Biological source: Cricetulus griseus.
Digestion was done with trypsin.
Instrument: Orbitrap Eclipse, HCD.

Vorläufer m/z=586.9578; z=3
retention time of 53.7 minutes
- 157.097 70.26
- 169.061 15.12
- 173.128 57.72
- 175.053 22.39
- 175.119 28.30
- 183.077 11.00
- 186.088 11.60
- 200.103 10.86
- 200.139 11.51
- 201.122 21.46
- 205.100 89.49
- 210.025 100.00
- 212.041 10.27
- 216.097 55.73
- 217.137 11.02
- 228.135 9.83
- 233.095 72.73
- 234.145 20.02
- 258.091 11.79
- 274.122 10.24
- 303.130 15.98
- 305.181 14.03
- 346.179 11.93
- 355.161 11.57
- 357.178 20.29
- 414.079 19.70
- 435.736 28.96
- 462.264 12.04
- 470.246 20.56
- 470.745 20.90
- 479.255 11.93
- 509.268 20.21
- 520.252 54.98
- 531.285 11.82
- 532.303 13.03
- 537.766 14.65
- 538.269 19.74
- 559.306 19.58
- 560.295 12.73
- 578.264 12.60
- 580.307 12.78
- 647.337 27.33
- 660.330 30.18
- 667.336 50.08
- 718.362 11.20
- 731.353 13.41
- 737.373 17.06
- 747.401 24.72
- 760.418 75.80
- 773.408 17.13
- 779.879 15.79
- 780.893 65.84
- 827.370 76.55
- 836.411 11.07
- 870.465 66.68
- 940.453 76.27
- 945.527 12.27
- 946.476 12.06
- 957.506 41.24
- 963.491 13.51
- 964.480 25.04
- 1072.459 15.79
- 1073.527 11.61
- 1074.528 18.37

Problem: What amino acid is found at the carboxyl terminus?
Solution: R, that is, arginine.

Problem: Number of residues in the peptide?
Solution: Residues: 15.

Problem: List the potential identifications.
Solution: {"SLGQDWTTPLEDLQR": "99%"}

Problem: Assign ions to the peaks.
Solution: 173.13 (a2) | 175.12 (y1) | 201.12 (b2) | 435.74 (y7++) | 520.25 (y13+++) | 531.29 (y4) | 660.33 (y5) | 773.41 (y6) | 779.88 (y13++) | 836.41 (y14++) | 870.47 (y7)